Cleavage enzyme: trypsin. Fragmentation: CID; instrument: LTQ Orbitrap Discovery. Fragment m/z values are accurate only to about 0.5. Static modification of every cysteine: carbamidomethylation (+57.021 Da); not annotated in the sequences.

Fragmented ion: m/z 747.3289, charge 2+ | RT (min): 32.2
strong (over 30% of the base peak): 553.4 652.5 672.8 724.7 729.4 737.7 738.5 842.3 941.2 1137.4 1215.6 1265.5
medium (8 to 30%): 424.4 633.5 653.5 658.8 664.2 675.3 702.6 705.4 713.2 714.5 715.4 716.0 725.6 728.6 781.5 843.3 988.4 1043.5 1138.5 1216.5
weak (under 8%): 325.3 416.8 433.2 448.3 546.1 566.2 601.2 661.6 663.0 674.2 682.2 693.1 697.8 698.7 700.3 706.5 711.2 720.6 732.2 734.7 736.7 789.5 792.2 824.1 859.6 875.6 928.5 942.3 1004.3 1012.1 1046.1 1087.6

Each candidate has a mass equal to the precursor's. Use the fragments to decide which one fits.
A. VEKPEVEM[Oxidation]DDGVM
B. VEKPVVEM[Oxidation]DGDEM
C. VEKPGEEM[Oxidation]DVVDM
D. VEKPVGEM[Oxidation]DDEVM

Answer: B

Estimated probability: 0.99
Ion assignments:
* 433.2 = y4-H2O
* 553.4 = b5
* 566.2 = y5
* 633.5 = y11++
* 652.5 = b6
* 653.5 = b6 isotope
* 672.8 = b12++
* 697.8 = y12++
* 713.2 = y6
* 738.5 = prec-H2O++
* 781.5 = b7
* 842.3 = y7
* 843.3 = y7 isotope
* 928.5 = b8
* 941.2 = y8
* 942.3 = y8 isotope
* 1043.5 = b9
* 1137.4 = y10
* 1138.5 = y10 isotope
* 1215.6 = b11
* 1216.5 = b11 isotope
* 1265.5 = y11